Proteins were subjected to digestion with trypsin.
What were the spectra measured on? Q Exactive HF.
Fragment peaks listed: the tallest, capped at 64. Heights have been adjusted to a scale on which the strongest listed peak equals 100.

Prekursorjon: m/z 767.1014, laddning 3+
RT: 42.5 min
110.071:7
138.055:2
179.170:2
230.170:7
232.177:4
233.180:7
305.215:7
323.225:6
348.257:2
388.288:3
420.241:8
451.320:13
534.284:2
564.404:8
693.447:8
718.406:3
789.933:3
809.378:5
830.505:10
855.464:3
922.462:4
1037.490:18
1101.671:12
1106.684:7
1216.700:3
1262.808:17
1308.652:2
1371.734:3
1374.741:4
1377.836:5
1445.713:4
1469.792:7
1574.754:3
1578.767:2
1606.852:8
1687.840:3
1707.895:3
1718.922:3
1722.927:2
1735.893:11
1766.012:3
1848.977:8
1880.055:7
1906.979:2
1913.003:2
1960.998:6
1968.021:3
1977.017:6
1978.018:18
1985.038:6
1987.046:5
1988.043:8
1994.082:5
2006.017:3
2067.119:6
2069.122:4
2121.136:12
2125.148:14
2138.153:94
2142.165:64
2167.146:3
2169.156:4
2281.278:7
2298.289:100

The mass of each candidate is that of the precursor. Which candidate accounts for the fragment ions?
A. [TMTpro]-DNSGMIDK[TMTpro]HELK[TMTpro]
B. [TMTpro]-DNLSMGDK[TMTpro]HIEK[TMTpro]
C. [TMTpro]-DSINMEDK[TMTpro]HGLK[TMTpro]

A
For the b and y ions, the match counts are 17 for A, 14 for B and 6 for C.

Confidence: high, 99%
Assignments:
  110.071 immonium H
  305.215 tag ion
  420.241 b1
  451.320 y1
  534.284 b2
  564.404 y2
  693.447 y3
  809.378 b5
  830.505 y4
  922.462 b6
  1037.490 b7
  1262.808 y5
  1377.836 y6
  1469.792 b8
  1606.852 b9
  1707.895 a10
  1735.893 b10
  1766.012 y10
  1848.977 b11
  1880.055 y11